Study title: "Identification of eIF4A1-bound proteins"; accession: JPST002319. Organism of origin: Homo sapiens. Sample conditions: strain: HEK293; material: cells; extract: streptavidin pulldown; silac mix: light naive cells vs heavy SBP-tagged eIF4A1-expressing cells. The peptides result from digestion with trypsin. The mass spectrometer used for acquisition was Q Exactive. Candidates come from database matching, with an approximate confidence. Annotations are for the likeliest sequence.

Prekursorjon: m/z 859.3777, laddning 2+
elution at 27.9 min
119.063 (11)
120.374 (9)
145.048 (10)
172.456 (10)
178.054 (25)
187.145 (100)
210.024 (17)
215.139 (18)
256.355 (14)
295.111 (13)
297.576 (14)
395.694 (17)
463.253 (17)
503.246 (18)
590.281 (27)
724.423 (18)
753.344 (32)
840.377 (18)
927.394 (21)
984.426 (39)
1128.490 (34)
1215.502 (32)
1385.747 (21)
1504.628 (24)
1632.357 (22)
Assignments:
y7: 753.34
y8 +S: 840.38
y9 +S: 927.39
y10 +G: 984.43
b2 +TL: 215.14
b6: 503.25
b7 +S: 590.28
b13: 1128.49
b14 +S: 1215.50
a2: 187.15
Match: TLSGSGSGSGSSYSGSSSR(+10)
Est. probability: 0.99
Runners-up: none found
Mods: a heavy SILAC label on R19 | Elemental formula: C59[13C]6H106N18[15N]4O32 | Error: -1.0 ppm | Backbone bonds with an ion: 9 of 18 | Source protein: Zinc finger CCCH domain-containing protein 18 (ZC3H18, Q86VM9) | Position in protein: 683-701 | Organism: Homo sapiens | Residues the ladder does not order: T1-L2, S3-G6, G8-S9, G15-R19